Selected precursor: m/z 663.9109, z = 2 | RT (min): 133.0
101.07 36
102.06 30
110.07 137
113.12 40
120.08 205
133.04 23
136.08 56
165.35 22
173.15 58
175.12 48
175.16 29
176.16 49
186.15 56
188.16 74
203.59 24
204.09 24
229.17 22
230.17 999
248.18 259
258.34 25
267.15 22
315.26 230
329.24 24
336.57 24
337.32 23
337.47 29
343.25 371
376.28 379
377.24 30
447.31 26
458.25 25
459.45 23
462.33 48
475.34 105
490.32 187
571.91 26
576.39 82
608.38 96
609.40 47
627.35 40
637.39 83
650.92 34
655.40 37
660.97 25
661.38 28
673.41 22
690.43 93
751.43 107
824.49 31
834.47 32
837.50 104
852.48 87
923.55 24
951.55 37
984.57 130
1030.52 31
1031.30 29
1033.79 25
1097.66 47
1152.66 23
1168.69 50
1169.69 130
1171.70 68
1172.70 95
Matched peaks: 376.28 (y1 +K[+229.1629]) | 475.34 (y2 +V) | 576.39 (y3 +T) | 690.43 (y4 +N) | 837.50 (y5 +F) | 984.57 (y6 +F) | 343.25 (b1 +[+229.1629]-L) | 490.32 (b2 +F) | 637.39 (b3 +F) | 751.43 (b4 +N) | 852.48 (b5 +T) | 951.55 (b6 +V) | 673.41 (y4-NH3) | 834.47 (b5-H2O) | 315.26 (a1) | 462.33 (a2) | 609.40 (a3) | 824.49 (a5) | 923.55 (a6) | 655.40 (parent-NH3^2) | 120.08 (immonium F) | 230.17 (intact tag)
Candidate: [+229.1629]-LFFNTVK[+229.1629] - 0.99
PTMs: a TMT 6/10/11-plex tag on the N-terminus and a TMT 6/10/11-plex tag on K7; Chemical formula: C59[13C]8H105N11[15N]2O14; Precursor mass error: -3.1 ppm; Protein: E3 ubiquitin-protein ligase SHPRH (Shprh, Q7TPQ3); Protein positions: 1248-1254; Protein's organism: Mus musculus

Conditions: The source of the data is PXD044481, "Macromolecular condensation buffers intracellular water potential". The sample material stems from Mus musculus. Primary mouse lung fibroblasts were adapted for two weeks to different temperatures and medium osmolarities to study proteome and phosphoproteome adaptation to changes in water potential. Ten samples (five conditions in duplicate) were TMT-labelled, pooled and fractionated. Sample conditions: material: primary lung fibroblasts; tmt channels: control, hypoosmotic, hyperosmotic, low temperature, high temperature (duplicates) mixed in one run. Proteins were proteolysed with trypsin. Instrument and fragmentation method: Q Exactive, HCD.